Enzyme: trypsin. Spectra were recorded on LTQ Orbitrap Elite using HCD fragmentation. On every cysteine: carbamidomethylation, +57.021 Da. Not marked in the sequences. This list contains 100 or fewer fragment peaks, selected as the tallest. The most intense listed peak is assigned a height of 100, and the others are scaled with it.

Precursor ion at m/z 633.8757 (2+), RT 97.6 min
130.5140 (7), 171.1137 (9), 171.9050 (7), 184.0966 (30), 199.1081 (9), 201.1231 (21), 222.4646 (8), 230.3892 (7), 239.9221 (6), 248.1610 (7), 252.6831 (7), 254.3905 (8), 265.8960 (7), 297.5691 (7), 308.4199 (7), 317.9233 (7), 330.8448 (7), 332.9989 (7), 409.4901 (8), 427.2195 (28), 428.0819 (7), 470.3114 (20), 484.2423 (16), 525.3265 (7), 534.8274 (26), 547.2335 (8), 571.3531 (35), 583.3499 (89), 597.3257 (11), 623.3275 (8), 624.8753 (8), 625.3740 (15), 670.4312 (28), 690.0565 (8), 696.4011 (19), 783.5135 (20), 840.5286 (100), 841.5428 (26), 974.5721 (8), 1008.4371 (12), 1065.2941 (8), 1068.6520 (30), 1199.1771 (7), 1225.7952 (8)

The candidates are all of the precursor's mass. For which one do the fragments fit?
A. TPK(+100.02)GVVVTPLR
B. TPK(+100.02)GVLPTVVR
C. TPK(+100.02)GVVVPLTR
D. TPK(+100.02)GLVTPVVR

Option D.

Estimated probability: 0.90
Peak labels:
  171.1137 a2
  199.1081 b2
  201.1231 VT internal
  427.2195 b3
  470.3114 y4
  484.2423 b4
  534.8274 y9++
  571.3531 y5
  583.3499 y10++
  597.3257 b5
  624.8753 p-H2O++
  670.4312 y6
  696.4011 b6
  783.5135 y7
  840.5286 y8
  1068.6520 y9